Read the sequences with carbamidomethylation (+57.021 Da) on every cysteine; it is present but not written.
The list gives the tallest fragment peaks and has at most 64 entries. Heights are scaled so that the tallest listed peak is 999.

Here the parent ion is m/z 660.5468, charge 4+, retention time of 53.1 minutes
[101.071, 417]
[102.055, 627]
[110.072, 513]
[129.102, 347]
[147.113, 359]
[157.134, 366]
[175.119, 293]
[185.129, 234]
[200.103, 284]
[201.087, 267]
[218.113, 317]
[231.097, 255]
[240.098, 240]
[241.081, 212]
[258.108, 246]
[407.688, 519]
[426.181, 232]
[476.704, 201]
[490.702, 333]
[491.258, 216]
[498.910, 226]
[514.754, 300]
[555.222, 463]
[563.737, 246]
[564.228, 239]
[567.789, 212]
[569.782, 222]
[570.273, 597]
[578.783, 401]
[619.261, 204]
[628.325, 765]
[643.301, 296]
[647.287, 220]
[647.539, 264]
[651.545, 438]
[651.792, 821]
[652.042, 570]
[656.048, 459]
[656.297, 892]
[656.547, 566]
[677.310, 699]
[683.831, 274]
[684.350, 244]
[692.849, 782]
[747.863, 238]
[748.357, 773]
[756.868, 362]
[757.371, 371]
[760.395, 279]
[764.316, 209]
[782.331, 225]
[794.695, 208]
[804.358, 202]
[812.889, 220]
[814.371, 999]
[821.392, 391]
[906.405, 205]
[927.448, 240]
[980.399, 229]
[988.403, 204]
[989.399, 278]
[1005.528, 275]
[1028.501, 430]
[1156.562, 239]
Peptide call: EEHKEESEEQEVQTLHADENTK, 0.99
Modified residues: none; Elemental formula: C107H167N31O47; Calculated monoisotopic mass: 2638.1631 Da; Error: -1.9 ppm; Explained intensity: 60%; Bond coverage: 9 of 21; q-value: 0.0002
Labelled peaks: Q immonium (101.071); a1 (102.055); H immonium (110.072); y1-H2O (129.102); y1 (147.113); a2 (231.097); internal-EQ-H2O (240.098); b2-H2O (241.081); internal-EQ (258.108); y7++ (407.688); b7-H2O++ (426.181); b8-H2O++ (490.702); y9++ (514.754); b9-H2O++ (555.222); b9++ (564.228); y10-H2O++ (569.782); y10-NH3++ (570.273); y10++ (578.783); prec-H2O++++ (656.048); prec-NH3++++ (656.297); prec-NH3++++ 13C (656.547); y6 (677.310); y12-H2O++ (683.831); y13-H2O++ (747.863); y13-NH3++ (748.357); y13++ (756.868); y13++ 13C (757.371); b6-H2O (764.316); b6 (782.331); y7 (814.371); y14++ (821.392); y8 (927.448); b8-H2O (980.399); y9 (1028.501); y10 (1156.562)

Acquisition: Recorded for this sample: organism: Gallus gallus; fraction: high-pH fraction 7. Proteins were cut into peptides with trypsin. MS2 spectra: HCD, acquired on Q Exactive.